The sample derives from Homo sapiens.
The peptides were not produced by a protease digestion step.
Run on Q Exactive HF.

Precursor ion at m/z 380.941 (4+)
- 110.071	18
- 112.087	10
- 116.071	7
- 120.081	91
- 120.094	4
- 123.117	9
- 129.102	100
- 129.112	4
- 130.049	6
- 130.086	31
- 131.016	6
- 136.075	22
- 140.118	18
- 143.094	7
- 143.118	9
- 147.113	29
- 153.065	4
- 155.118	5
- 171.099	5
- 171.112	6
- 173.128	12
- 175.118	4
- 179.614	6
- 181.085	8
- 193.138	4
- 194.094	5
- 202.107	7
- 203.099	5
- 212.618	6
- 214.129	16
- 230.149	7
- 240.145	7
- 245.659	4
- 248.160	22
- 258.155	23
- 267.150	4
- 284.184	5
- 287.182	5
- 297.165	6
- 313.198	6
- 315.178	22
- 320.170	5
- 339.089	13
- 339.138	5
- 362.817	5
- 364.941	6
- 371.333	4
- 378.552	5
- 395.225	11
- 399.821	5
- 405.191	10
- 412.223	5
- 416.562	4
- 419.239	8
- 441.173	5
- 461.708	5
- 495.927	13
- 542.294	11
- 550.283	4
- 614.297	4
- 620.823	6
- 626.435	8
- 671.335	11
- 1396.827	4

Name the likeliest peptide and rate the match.
* RTM(ox)ESTKEFFTK (secure, 99%)

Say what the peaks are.
147.113: y1, 248.160: y2, 395.225: y3, 542.294: y4, 671.335: y5, 267.150: y6+++, 258.155: b2, 405.191: b3, 203.099: b3++, 129.102: y1-H2O, 130.086: y1-NH3, 230.149: y2-H2O, 116.071: y2-NH3++, 240.145: b2-H2O, 194.094: b3-H2O++, 129.112: a1, 364.941: prec-CH4SO++++, 112.087: immonium R-NH3, 120.081: immonium F

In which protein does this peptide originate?
UDP-N-acetylhexosamine pyrophosphorylase (UAP1, Q16222), residues 169 to 180.